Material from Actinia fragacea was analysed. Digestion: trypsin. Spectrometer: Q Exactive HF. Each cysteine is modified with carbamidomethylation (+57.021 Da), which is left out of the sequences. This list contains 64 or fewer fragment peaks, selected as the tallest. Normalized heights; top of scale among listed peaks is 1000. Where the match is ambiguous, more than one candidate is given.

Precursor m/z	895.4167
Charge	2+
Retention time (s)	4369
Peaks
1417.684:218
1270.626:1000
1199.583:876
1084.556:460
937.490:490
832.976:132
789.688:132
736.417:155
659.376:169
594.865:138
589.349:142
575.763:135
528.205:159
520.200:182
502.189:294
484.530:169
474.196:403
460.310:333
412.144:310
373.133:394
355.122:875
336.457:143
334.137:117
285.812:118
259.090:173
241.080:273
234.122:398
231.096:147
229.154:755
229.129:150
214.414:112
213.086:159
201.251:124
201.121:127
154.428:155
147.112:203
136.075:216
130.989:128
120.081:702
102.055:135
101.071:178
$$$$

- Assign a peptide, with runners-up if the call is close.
  EENFADFSNFETLVK - 99%

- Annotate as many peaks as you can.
  102.055 (a1), 120.081 (imm(F)), 147.112 (y1), 229.154 (y2-NH3), 231.096 (a2), 241.080 (b2-H2O), 259.090 (b2), 334.137 (int FAD), 355.122 (b3-H2O), 373.133 (b3), 460.310 (y4), 502.189 (b4-H2O), 520.200 (b4), 589.349 (y5), 736.417 (y6), 937.490 (y8), 1084.556 (y9), 1199.583 (y10), 1270.626 (y11), 1417.684 (y12)

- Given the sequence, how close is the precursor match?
  The m/z should be 895.4176 in theory, so the error is -1.0 ppm.

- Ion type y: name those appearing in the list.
  y1, y4, y5, y6, y8, y9, y10, y11 and y12.

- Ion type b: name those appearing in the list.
  b2, b3 and b4.